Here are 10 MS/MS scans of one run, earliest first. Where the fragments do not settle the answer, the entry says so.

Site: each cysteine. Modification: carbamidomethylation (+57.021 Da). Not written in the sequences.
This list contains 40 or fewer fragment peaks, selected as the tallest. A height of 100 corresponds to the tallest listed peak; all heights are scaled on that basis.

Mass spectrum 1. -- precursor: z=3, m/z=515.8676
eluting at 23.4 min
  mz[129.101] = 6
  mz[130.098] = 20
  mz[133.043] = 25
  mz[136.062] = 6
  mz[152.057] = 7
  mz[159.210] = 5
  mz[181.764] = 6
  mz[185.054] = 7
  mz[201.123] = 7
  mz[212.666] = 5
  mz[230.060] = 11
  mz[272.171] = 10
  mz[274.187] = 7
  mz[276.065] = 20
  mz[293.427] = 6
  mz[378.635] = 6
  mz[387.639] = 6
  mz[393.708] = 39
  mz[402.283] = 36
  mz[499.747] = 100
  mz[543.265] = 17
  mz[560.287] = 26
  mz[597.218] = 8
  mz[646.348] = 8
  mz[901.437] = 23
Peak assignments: {"y1-H2O": 129.101, "a1": 133.043, "b2": 276.065, "y7-H3PO4^2+": 393.708, "y3": 402.283, "y9-H3PO4^2+": 499.747, "y10-H3PO4^2+": 543.265, "y5": 646.348, "y8-H3PO4": 901.437}
Peptide call: CDSSPDS(+79.97)AEDVRK - 98%
Modified residues: phosphorylation on S7; Intensity explained: 66%

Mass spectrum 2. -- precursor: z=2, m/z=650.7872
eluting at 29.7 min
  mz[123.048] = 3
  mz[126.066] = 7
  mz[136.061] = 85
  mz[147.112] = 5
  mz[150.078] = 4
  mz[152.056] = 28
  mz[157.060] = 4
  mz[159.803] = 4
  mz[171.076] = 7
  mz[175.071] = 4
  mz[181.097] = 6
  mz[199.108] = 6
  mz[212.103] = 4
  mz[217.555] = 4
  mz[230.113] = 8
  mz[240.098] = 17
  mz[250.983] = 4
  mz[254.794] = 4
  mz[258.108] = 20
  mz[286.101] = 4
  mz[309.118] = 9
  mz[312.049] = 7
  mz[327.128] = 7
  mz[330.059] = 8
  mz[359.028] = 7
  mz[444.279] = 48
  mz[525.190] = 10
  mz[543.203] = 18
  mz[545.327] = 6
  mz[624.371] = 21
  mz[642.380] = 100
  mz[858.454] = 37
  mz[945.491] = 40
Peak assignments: {"y1": 147.112, "b2-H3PO4": 157.060, "internal SS": 175.071, "internal PT-H2O": 181.097, "internal PT": 199.108, "b3-H3PO4": 258.108, "y4": 444.279, "y5": 545.327, "y6-H2O": 624.371, "y6": 642.380, "y8": 858.454, "y9": 945.491}
Peptide call: S(+79.97)STSSEPTPTVK - 50% or SS(+79.97)TSSEPTPTVK - 40% or SST(+79.97)SSEPTPTVK - 5%
Protein: Cytospin-A (SPECC1L, Q69YQ0)

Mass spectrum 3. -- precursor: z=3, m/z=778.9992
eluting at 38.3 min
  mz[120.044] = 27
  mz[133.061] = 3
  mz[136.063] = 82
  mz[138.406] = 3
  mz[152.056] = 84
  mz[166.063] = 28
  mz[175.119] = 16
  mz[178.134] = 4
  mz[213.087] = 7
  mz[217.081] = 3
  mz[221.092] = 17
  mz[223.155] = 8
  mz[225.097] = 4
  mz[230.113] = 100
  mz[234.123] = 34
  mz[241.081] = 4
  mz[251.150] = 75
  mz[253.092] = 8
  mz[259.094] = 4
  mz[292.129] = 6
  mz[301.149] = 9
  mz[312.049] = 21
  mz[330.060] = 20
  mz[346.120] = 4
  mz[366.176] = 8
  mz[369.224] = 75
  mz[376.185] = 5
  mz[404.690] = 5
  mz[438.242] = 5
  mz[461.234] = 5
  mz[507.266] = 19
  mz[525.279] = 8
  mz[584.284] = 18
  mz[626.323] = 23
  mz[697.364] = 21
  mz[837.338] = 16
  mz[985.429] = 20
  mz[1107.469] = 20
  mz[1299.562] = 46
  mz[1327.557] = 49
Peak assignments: {"y1": 175.119, "a2": 223.155, "b2": 251.150, "b3": 366.176, "y3": 369.224, "internal DFL": 376.185, "y4-H3PO4": 438.242, "b8^2+": 461.234, "y5-H3PO4": 525.279, "b5": 626.323, "b6": 697.364}
Peptide call: LHDFLAHSSEESEETSS(+79.97)PPR - 85%
Modified residues: phosphorylation on S17; Intensity explained: 27%; Protein: Transcriptional regulator ATRX (ATRX, P46100)

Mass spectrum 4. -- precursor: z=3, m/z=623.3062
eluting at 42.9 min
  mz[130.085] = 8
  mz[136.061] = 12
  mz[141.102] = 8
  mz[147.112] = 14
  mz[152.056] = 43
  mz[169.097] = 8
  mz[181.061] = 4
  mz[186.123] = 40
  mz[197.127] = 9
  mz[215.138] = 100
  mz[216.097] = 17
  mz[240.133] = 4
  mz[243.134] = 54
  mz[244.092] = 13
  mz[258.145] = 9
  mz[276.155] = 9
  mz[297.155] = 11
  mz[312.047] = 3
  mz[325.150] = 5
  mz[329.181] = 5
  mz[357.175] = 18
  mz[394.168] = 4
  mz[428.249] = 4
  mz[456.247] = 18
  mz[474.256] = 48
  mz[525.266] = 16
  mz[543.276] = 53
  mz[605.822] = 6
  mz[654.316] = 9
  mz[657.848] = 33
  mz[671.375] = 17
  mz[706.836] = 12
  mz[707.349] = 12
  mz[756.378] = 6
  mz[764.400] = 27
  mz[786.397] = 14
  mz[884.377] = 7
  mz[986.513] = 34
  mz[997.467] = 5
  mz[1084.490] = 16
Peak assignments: {"y1-NH3": 130.085, "y1": 147.112, "a2": 215.138, "internal SQ": 216.097, "b2": 243.134, "internal EN": 244.092, "y2-H2O": 258.145, "y2": 276.155, "a3": 329.181, "b3": 357.175, "a4": 428.249, "b4": 456.247, "y4": 474.256, "b5-H2O": 525.266, "b5": 543.276, "b11-NH3^2+": 605.822, "y12-H3PO4^2+": 657.848, "y6-H3PO4": 671.375, "y12^2+": 706.836, "y13^2+": 756.378, "y14-H3PO4^2+": 764.400, "y7-H3PO4": 786.397, "y7": 884.377, "y9-H3PO4": 986.513, "y8": 997.467, "y9": 1084.490}
Peptide call: LENVSQLSLDKS(+79.97)PTEK - 99%
Modified residues: phosphorylation on S12; Intensity explained: 77%; Protein: Poly(ADP-ribose) glycohydrolase (PARG, Q86W56)

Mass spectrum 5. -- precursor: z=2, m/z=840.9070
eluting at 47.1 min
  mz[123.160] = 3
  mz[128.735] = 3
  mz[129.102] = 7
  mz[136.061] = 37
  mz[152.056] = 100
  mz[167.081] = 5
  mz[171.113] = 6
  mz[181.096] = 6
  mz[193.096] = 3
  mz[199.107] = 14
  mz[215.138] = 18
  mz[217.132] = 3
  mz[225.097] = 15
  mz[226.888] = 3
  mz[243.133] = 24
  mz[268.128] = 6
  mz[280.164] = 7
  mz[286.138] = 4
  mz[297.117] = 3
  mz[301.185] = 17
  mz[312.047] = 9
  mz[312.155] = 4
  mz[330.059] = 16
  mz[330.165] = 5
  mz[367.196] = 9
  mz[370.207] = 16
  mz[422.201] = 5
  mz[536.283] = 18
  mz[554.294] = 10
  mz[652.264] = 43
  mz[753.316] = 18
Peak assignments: {"y1-H2O": 129.102, "a2": 215.138, "b2": 243.133, "internal SPT-H2O": 268.128, "internal SPT": 286.138, "y3": 301.185, "b3-H2O": 312.155, "b3": 330.165, "y4-H3PO4": 370.207, "y6-H3PO4": 554.294, "y6": 652.264, "y7": 753.316}
Peptide call: LESPTVSTLTPSS(+79.97)PGK - 85%
Modified residues: phosphorylation on S13; Intensity explained: 39%; Protein: Pyrroline-5-carboxylate reductase 2 (PYCR2, Q96C36)

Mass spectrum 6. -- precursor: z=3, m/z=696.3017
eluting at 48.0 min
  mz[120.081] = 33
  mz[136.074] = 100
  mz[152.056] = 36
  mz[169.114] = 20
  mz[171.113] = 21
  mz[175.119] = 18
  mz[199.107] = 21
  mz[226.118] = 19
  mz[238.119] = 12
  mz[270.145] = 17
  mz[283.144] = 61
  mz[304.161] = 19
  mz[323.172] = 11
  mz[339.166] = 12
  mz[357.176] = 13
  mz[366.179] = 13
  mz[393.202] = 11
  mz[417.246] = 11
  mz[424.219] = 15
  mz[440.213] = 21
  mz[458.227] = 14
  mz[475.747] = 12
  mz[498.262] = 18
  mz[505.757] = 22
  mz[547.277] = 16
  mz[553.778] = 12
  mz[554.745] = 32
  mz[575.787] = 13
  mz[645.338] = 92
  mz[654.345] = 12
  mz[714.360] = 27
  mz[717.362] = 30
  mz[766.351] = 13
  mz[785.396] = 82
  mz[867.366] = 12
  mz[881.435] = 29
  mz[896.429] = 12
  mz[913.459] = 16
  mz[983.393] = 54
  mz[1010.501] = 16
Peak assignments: {"a2": 171.113, "y1": 175.119, "b2": 199.107, "internal PQ": 226.118, "b3": 270.145, "y2": 304.161, "y5^2+": 323.172, "b4-H2O": 339.166, "b4": 357.176, "y7-H3PO4^2+": 393.202, "y3": 417.246, "b5-H2O": 440.213, "b5": 458.227, "y9-H3PO4^2+": 505.757, "y9^2+": 554.745, "y5": 645.338, "b7": 654.345, "y6-H3PO4": 714.360, "y14-H3PO4^2+": 766.351, "y7-H3PO4": 785.396, "b10-H3PO4": 881.435, "y8-H3PO4": 913.459, "y9-H3PO4": 1010.501}
Peptide call: TPASTPVS(+79.97)GTPQAS(+79.97)PMIER - 75% or TPASTPVSGT(+79.97)PQAS(+79.97)PMIER - 20%
Protein: BAR/IMD domain-containing adapter protein 2-like 1 (BAIAP2L1, Q9UHR4)

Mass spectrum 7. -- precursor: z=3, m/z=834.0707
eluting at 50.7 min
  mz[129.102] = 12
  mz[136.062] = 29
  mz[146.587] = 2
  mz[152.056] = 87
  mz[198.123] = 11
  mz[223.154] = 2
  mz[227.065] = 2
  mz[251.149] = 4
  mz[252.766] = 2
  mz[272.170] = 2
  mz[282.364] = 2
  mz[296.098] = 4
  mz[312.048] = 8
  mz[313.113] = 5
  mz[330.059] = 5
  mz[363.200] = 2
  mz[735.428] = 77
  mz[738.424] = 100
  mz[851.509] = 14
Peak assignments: {"a2": 223.154, "b2": 251.149, "y5": 735.428}
Peptide call: LHQLRS(+79.97)WGAPEGESHQRYLR - 20% or LHQLRSWGAPEGES(+79.97)HQRYLR - 20% or LHQLRSWGAPEGESHQRY(+79.97)LR - 20%

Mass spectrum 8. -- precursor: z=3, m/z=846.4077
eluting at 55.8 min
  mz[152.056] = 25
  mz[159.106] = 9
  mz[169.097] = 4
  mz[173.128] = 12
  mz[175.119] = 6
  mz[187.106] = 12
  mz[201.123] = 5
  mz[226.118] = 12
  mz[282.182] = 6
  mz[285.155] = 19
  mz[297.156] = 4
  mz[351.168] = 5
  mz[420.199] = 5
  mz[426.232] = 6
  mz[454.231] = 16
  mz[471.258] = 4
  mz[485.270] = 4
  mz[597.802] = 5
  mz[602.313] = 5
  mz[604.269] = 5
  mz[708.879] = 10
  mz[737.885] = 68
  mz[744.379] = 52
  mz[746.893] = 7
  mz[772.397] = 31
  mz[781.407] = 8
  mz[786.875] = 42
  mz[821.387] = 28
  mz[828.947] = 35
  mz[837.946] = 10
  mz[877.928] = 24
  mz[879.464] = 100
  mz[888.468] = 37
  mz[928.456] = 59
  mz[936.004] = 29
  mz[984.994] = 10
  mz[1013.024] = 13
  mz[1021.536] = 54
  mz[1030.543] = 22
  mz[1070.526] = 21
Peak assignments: {"b2-H2O": 169.097, "internal SI-CO": 173.128, "y1": 175.119, "b2": 187.106, "internal SI": 201.123, "b3-H2O": 282.182, "internal IGN": 285.155, "y3": 420.199, "b5-NH3": 454.231, "b5": 471.258, "y13-H3PO4^2+": 737.885, "y6": 744.379, "y13^2+": 786.875, "y14-H3PO4^2+": 821.387, "y15-H3PO4^2+": 877.928, "y16-H3PO4^2+": 928.456, "y17-H3PO4^2+": 984.994, "y19-H3PO4^2+": 1070.526}
Peptide call: VSIGNITLS(+79.97)PAISRHS(+79.97)PVQMNR - 75% or VSIGNITLS(+79.97)PAIS(+79.97)RHSPVQMNR - 10%
Protein: F-BAR domain only protein 2 (FCHO2, Q0JRZ9)

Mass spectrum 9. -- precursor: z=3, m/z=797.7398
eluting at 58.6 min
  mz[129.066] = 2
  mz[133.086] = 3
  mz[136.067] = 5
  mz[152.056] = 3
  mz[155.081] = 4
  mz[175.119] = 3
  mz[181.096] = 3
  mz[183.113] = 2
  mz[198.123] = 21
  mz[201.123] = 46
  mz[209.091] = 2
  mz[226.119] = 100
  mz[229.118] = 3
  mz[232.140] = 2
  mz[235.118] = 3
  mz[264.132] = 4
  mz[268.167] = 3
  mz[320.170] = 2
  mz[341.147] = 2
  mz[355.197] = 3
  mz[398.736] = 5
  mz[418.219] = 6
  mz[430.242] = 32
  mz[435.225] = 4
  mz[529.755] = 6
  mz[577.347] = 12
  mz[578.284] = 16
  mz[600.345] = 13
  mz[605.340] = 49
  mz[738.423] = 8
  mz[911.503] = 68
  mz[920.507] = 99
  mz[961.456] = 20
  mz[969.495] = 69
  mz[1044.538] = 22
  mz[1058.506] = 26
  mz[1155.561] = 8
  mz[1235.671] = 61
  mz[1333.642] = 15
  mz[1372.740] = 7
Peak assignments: {"internal PG": 155.081, "y1": 175.119, "internal PQ-CO": 198.123, "a2": 201.123, "internal PQ": 226.119, "b2": 229.118, "y2": 232.140, "internal HP": 235.118, "internal PGL": 268.167, "internal PGLS": 355.197, "y8^2+": 398.736, "y4": 430.242, "y6": 600.345, "internal PGLSLH": 605.340, "y19-H3PO4^2+": 920.507, "y19^2+": 969.495, "y13-H3PO4": 1235.671, "y13": 1333.642, "y14-H3PO4": 1372.740}
Peptide call: DIPQPGLSLHPSSS(+79.97)VPVGLPTGR - 40% or DIPQPGLSLHPSS(+79.97)SVPVGLPTGR - 35% or DIPQPGLSLHPS(+79.97)SSVPVGLPTGR - 15%
Protein: Rho guanine nucleotide exchange factor 28 (ARHGEF28, Q8N1W1)

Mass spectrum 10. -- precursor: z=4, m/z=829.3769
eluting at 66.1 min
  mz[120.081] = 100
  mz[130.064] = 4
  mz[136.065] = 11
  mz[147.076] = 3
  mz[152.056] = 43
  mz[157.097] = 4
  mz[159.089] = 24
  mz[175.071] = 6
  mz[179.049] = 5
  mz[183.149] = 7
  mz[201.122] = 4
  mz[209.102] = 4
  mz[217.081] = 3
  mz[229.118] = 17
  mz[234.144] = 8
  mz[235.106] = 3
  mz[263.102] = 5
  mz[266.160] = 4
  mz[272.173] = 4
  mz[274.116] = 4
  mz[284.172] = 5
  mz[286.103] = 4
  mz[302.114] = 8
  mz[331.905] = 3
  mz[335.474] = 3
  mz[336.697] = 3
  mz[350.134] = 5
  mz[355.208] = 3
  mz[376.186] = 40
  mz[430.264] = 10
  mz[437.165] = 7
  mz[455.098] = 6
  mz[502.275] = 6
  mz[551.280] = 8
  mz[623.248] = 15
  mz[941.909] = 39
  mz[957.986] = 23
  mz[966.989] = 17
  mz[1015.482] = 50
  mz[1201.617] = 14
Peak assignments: {"imm F": 120.081, "a2": 147.076, "imm W": 159.089, "b2": 175.071, "y2-H2O": 266.160, "y2": 284.172, "internal SFD": 350.134, "y3": 355.208, "b4": 437.165, "y4": 502.275, "b5": 623.248, "y18-H3PO4^2+": 966.989, "y11": 1201.617}
Peptide call: SSFDWLTGSSTDPLVDHTS(+79.97)PSSDSLLFAHK - 75% or SSFDWLTGSSTDPLVDHT(+79.97)SPSSDSLLFAHK - 10%
Protein: DNA-dependent protein kinase catalytic subunit (PRKDC, P78527)

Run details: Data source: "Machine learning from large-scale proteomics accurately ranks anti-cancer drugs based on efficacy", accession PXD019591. Source organism: Homo sapiens. Experimental condition: material: cancer cell line. For digestion, trypsin was used. Acquisition was done on Q Exactive Plus.